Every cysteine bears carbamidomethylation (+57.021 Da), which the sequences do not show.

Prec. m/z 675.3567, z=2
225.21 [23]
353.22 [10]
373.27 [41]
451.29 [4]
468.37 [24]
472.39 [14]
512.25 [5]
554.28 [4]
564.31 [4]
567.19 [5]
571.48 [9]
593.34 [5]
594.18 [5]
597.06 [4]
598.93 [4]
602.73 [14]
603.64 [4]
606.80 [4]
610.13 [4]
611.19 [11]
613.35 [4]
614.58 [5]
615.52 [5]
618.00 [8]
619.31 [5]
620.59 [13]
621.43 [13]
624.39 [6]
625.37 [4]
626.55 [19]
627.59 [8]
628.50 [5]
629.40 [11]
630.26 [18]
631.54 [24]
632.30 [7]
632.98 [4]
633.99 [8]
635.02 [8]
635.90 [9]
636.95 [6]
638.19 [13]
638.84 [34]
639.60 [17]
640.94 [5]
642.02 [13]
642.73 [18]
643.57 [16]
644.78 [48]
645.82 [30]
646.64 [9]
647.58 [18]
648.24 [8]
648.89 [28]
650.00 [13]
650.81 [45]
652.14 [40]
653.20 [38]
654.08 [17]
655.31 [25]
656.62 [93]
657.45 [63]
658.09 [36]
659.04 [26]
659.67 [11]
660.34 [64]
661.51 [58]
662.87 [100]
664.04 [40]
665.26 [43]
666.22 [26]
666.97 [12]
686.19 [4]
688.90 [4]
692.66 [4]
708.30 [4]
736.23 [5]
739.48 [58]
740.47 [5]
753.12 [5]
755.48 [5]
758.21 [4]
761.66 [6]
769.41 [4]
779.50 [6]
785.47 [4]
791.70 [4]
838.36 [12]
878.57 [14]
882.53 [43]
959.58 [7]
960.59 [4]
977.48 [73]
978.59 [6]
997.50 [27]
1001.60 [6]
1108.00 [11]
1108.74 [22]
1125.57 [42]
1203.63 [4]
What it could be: {"SHQDPTIVVPEK": "99%"}
PTMs: none
Matched intensity: 16%
Cleavages seen: 7 of 11
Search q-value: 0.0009
Protein: Importin subunit beta-2 (KAP104, P38217)
Position in protein: 648-659
Species: Saccharomyces cerevisiae
Neutral mass: 1348.699 Da
Fragment matches: 225.21 (b2) | 353.22 (b3) | 373.27 (y3) | 472.39 (y4) | 648.24 (b6-H2O) | 785.47 (y7) | 882.53 (y8) | 977.48 (b9) | 978.59 (b9 M+1) | 997.50 (y9) | 1125.57 (y10) | 1203.63 (b11)

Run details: The sample derives from Saccharomyces cerevisiae. Sample details: run type: fraction series; material: mother cells; time: one synchronized cell cycle from virgin G1 cells; fraction: 8. The digestion used trypsin. MS instrument: LTQ Orbitrap. Low-resolution MS/MS; allow 0.5 m/z on fragment masses.